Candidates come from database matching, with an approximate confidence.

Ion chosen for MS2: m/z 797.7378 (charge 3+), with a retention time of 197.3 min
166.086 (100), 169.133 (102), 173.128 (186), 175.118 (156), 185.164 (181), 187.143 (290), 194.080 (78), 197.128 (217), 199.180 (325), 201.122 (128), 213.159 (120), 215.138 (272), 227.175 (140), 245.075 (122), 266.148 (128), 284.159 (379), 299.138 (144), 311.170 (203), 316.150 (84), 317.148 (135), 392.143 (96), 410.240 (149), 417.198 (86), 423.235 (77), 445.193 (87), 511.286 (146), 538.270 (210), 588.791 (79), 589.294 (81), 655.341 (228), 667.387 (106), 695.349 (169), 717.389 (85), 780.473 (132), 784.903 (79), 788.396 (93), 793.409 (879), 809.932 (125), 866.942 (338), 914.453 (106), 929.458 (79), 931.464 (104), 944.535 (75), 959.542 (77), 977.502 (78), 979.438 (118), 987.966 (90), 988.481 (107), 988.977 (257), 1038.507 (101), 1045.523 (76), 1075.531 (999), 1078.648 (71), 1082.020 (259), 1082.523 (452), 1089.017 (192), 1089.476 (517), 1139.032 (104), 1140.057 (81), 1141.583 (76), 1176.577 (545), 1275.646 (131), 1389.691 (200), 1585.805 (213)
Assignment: ITSIDEFPVNVTPSSHMLFTR, 99%
Molecular formula: C107H167N27O33S
Calculated mass: 2390.1940 Da
Mass error: -1.0 ppm
Explained intensity: 59%
Backbone bonds with an ion: 12 of 20
Precursor neutral mass: 2390.192 Da
Residues the ladder does not order: I1-T2, P8-V9, P13-L18, F19-T20
Explained peaks: 173.128 = internal SI-CO; 175.118 = y1; 187.143 = a2; 197.128 = b2-H2O; 201.122 = internal SI; 215.138 = b2; 245.075 = internal DE; 284.159 = b3-H2O; 311.170 = internal PVN; 316.150 = internal SID; 392.143 = internal DEF; 410.240 = internal PVNV; 417.198 = internal TSID; 423.235 = y3; 445.193 = internal SIDE; 511.286 = internal PVNVT; 538.270 = y9++; 588.791 = y10++; 589.294 = y10++ isotope; 695.349 = y12++; 784.903 = y14-NH3++; 793.409 = y14++; 866.942 = y15++; 931.464 = y16++; 988.977 = y17++; 1045.523 = y18++; 1075.531 = y9; 1176.577 = y10; 1275.646 = y11; 1389.691 = y12; 1585.805 = y14

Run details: Sample conditions: organism: Synechococcus; treatment: cyanophage infection. The digest was prepared with trypsin. Instrument used: Q Exactive. Fragmentation used: HCD.